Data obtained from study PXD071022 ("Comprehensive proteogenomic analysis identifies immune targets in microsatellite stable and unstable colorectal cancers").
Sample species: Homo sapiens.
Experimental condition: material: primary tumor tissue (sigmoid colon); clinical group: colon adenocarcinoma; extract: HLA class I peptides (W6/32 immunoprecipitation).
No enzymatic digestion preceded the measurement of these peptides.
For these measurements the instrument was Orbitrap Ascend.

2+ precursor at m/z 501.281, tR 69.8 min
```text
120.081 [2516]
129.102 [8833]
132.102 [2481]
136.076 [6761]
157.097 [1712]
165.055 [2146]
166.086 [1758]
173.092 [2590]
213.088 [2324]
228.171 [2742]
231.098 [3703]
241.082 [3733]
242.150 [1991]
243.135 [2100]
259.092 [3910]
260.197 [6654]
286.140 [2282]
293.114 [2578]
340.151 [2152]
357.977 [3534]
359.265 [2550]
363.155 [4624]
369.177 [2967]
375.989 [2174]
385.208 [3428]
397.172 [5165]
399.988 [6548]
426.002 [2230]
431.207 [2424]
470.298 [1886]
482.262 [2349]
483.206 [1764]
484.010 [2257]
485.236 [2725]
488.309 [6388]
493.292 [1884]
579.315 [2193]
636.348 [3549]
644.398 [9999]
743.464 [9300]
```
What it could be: {"EEVGVEVKL": "confident"}
Modifications: none
Chemical formula: C44H76N10O16
Explained intensity: 54%
Bonds covered: 6 of 8
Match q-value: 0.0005
From protein: F-box only protein 21 (FBXO21, O94952)
Protein positions: 484-492
Neutral mass: 1000.547 Da
Order taken from the database: G4-V5
Ions assigned: 129.102: internal VG-CO; 132.102: y1; 157.097: internal VG; 228.171: internal VK; 231.098: a2; 241.082: b2-H2O; 259.092: b2; 260.197: y2; 286.140: internal EVG; 340.151: b3-H2O; 359.265: y3; 385.208: internal EVGV; 397.172: b4-H2O; 470.298: y4-H2O; 488.309: y4; 644.398: y6; 743.464: y7